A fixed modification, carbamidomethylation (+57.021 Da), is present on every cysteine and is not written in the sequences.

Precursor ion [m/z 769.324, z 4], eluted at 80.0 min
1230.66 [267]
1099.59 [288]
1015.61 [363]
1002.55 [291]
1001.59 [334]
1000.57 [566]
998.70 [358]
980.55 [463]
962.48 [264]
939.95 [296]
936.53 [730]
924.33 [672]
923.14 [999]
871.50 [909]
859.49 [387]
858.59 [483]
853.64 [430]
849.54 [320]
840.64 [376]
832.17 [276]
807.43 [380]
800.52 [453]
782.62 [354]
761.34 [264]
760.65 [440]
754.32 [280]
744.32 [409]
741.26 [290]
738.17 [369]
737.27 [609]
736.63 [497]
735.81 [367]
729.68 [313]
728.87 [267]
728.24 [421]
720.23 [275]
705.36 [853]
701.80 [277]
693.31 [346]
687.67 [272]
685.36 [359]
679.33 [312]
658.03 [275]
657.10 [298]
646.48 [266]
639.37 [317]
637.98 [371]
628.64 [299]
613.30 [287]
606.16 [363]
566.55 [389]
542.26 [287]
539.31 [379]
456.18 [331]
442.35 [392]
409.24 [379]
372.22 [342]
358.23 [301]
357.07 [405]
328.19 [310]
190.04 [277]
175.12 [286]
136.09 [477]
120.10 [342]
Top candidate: EGGRPAADEDM[+15.9949]QEALEEMVEADEM[+15.9949]YAR - 95%
Calculated mass: 3073.2587 Da
Share of listed intensity explained: 30%
Bond coverage: 14 of 26
From protein: Calmodulin (TGME49_257680, A0A125YYD4)
Position in protein: 60-86
Protein's organism: Toxoplasma gondii
Observed mass: 3073.267 Da
Residues whose order the peaks leave open: E1-A7, M11-E13, A14-E16, E23-M24, Y25-A26
Assigned peaks: Imm-Y 136.09, y(1) 175.12, y(3) 409.24, b(9)^2 442.35, b(7) 639.37, y(5) 685.36, b(13)^2 701.80, b(8) 754.32, y(6) 800.52, b(16)^2 858.59, y(7) 871.50, b(17)^2 923.14, b(10) 998.70, y(8) 1000.57, y(8) 13C 1001.59, y(9) 1099.59, y(10) 1230.66

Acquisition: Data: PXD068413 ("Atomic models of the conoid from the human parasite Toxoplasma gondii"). Sample from Toxoplasma gondii. Digestion protease: trypsin. Recorded on Orbitrap Eclipse. Fragment tolerance: 0.5 m/z.